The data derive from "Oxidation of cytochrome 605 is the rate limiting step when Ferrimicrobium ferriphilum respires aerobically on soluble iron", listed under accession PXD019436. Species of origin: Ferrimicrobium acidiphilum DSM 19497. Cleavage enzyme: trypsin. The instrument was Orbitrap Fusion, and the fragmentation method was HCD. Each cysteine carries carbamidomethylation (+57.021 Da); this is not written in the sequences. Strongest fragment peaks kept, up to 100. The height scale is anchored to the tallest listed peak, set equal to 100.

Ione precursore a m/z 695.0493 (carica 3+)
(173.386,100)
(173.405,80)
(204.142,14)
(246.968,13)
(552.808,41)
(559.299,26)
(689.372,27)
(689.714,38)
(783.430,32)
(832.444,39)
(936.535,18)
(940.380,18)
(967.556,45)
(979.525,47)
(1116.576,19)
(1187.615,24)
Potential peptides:
1. RLSPSELIAHFNETISLR, probability 90%
Elemental formula: C92H151N27O28
Monoisotopic mass: 2082.1222 Da
Mass error: +1.9 ppm
Matched intensity: 47%
Backbone bonds with an ion: 5 of 17
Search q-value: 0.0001
Protein: Uncharacterized protein (FEAC_13850, A0A0D8FUC5)
Residues: 85-102
Species: Ferrimicrobium acidiphilum
Observed mass: 2082.126 Da
Interpreted peaks: 552.808 = b10++; 689.372 = precursor-NH3+++; 783.430 = b7; 832.444 = y7; 967.556 = b9; 979.525 = y8; 1116.576 = y9; 1187.615 = y10